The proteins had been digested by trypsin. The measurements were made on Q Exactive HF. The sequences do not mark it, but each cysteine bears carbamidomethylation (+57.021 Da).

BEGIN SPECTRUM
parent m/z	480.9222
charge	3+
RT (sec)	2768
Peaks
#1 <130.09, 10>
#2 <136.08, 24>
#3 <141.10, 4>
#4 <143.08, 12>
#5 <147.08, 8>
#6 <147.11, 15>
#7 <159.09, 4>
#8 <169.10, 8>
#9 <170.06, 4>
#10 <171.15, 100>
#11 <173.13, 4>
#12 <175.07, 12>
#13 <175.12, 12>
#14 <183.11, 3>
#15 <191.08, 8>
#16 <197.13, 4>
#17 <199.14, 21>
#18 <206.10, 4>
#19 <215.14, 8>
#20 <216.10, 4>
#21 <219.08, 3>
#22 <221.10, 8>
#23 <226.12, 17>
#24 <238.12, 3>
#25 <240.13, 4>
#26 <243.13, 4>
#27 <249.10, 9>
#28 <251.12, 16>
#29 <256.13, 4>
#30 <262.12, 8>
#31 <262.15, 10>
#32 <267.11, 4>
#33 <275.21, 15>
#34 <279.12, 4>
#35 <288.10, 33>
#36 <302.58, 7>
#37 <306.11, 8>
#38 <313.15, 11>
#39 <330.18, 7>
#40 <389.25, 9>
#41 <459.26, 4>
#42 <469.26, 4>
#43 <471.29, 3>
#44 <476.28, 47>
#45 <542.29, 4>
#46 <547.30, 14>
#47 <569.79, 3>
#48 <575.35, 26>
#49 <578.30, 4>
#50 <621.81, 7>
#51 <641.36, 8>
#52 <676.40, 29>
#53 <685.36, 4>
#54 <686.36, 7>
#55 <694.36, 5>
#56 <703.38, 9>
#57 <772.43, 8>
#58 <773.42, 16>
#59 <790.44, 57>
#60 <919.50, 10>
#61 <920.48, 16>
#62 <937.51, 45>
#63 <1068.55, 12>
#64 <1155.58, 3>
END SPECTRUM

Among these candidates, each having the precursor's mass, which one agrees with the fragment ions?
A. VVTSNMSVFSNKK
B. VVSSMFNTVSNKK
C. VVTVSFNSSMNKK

B, peptide VVSSMFNTVSNKK. b and y ions matched to peaks: 6 for A, 14 for B and 6 for C.

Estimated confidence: very high
Peak assignments:
130.09  y1-17
147.08  internal SS-28
147.11  y1
171.15  a2
175.07  internal SS
191.08  internal SM-28
199.14  b2
216.10  internal NT
219.08  internal SM
251.12  internal MF-28
262.12  internal FN
275.21  y2
279.12  internal MF
288.10  internal SSM-18
306.11  internal SSM
330.18  internal SNK
389.25  y3
459.26  y4-17
469.26  y8(2+)
476.28  y4
575.35  y5
578.30  y10(2+)
621.81  y11(2+)
676.40  y6
772.43  y7-18
773.42  y7-17
790.44  y7
919.50  y8-18
920.48  y8-17
937.51  y8
1068.55  y9
1155.58  y10